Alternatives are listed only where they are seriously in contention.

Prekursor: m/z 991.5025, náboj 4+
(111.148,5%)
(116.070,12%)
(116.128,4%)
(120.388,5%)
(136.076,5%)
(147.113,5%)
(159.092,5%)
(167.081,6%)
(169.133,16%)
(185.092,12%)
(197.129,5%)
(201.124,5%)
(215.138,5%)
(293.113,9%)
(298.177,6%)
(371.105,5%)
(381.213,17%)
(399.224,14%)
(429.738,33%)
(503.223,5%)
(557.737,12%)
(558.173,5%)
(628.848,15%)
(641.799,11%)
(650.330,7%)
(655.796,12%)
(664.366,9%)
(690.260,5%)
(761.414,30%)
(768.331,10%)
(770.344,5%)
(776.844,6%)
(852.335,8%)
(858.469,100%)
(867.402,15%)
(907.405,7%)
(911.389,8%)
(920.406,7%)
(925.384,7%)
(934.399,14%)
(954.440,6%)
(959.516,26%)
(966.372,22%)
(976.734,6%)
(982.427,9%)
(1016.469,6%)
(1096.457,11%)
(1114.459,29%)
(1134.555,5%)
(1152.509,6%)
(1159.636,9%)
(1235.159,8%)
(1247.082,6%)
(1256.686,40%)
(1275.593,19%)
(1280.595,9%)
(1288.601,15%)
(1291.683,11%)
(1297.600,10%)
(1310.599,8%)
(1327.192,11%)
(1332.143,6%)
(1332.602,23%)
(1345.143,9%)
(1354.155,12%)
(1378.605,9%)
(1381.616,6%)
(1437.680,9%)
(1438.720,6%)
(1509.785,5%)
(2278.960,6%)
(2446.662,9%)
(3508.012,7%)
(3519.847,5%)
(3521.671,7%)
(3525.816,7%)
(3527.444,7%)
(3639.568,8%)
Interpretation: IDLC(cam)HEVSC(cam)PVANGNFLISHTQTLPSITPPGPYSLK
Reliability: highly likely
Modifications: carbamidomethylation on C4 and carbamidomethylation on C9
Theoretical neutral mass: 3961.9706 Da
Precursor error: +2.6 ppm
Cleavages seen: 17 of 35
Protein: MD-2-related lipid-recognition domain-containing protein (LOC100500058, C6SZX0)
Residues: 93-128
Neutral mass: 3961.981 Da
Order taken from the database: I1-E6, P10-V11, N13-G14, N15-F16, L17-Q22, S26-I27, G31-L35
Peaks accounted for: 858.47 y8, 1256.69 y12, 429.74 y8^2, 761.41 y7, 1114.46 b9, 959.52 y9, 381.21 y7^2, 169.13 internal PV-CO, 1288.60 b23-H2O^2, 867.40 b7, 628.85 y12^2, 399.22 internal TLPS, 185.09 internal PS, 557.74 b9^2, 1354.16 b24^2, 655.80 b11^2, 1291.68 y24^2, 1327.19 y25^2, 1096.46 b9-H2O, 1297.60 b23^2, 768.33 b6, 1437.68 b26-NH3^2, 664.37 y6, 1159.64 y11, 1345.14 b24-H2O^2, 1310.60 b11, 907.41 b16^2, 954.44 b8, 1247.08 b22^2, 1381.62 b12, 298.18 internal LPS, 776.84 b14^2, 167.08 internal PS-H2O, 215.14 internal TL, 136.08 Y immonium, 201.12 a2, 147.11 y1, 197.13 internal PV

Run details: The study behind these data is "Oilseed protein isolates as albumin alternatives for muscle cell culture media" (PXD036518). The sample: organism: Glycine max; material: soybean protein isolate; extract: alkaline extraction, acid precipitation, soluble at pH 7.2, ultrafiltration 3 kDa. The proteins were cleaved with trypsin. Fragmentation: HCD; instrument: Orbitrap Exploris 480.